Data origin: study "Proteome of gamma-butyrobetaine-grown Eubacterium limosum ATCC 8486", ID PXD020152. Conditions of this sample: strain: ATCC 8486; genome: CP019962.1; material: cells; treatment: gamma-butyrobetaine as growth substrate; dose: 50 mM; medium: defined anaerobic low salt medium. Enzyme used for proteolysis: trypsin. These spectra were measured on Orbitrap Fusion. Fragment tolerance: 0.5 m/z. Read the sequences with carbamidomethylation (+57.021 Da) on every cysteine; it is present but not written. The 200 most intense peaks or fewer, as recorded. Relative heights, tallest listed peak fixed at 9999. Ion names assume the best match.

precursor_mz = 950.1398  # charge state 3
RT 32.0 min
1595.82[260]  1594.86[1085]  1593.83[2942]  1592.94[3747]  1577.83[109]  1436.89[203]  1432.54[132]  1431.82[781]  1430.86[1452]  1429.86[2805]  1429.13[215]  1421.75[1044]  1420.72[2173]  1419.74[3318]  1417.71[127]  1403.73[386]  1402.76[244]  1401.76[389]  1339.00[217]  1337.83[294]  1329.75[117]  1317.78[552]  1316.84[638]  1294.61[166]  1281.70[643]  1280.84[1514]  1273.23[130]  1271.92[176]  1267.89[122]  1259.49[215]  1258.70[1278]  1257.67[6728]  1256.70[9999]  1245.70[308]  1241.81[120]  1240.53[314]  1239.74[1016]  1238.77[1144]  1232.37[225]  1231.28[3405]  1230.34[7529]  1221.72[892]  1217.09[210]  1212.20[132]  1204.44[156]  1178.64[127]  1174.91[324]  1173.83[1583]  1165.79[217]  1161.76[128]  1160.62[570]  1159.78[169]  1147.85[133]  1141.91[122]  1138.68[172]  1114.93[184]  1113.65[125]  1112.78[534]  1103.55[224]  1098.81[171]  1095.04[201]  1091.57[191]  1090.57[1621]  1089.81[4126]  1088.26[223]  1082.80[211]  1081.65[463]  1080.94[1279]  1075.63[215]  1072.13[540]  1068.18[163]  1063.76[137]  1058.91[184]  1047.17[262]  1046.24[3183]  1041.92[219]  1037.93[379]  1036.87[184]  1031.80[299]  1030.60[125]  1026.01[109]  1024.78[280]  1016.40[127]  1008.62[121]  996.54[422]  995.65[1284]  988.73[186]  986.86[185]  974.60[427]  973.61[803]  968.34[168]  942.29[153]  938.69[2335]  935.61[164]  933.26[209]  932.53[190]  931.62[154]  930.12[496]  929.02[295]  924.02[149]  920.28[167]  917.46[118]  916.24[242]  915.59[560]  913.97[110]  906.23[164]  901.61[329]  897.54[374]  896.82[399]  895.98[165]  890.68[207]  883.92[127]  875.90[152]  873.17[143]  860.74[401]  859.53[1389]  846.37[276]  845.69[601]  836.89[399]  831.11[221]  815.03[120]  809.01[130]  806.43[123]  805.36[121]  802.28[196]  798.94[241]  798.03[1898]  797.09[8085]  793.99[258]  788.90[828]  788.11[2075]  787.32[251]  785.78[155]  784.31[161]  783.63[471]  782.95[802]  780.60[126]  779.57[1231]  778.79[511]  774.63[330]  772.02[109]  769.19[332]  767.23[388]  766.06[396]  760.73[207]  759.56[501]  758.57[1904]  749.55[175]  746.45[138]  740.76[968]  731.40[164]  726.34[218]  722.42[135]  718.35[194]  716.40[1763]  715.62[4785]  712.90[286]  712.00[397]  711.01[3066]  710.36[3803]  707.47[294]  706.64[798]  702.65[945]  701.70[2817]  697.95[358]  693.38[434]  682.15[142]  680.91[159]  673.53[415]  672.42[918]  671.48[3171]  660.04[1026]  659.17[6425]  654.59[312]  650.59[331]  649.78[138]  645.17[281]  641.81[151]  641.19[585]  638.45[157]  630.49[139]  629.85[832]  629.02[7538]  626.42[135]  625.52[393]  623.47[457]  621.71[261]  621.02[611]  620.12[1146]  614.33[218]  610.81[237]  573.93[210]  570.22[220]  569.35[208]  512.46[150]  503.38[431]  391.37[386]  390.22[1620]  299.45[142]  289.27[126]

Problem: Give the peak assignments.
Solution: 390.22 y3, 391.37 y3 M+1, 503.38 y4, 625.52 b6, 626.42 b6 M+1, 629.02 y11++, 659.17 b12++, 671.48 y6, 672.42 y6 M+1, 701.70 y12-H2O++, 710.36 y12++, 715.62 b13++, 758.57 y7, 759.56 y7 M+1, 788.11 b14-H2O++, 797.09 b14++, 859.53 y8, 938.69 b16++, 973.61 y9, 974.60 y9 M+1, 995.65 b17++, 1046.24 b18++, 1089.81 b19++, 1112.78 y19++, 1173.83 b21++, 1230.34 b22++, 1238.77 y11-H2O, 1245.70 b11, 1256.70 y11, 1257.67 y11 M+1, 1280.84 b23++, 1316.84 b12, 1317.78 b12 M+1, 1419.74 y12, 1420.72 y12 M+1, 1429.86 b13, 1430.86 b13 M+1, 1592.94 b14, 1593.83 b14 M+1

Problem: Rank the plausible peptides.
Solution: RGINAITTCEEAIYPWNTSPAITNR
Reliability: near certain, 99%

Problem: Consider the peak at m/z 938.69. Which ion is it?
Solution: The annotation at m/z 938.69 is b16++, which stands for the first 16 residues (RGINAITTCEEAIYPW), charge 2+.

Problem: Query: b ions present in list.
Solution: b6, b11, b12, b13, b14, b16, b17, b18, b19, b21, b22 and b23.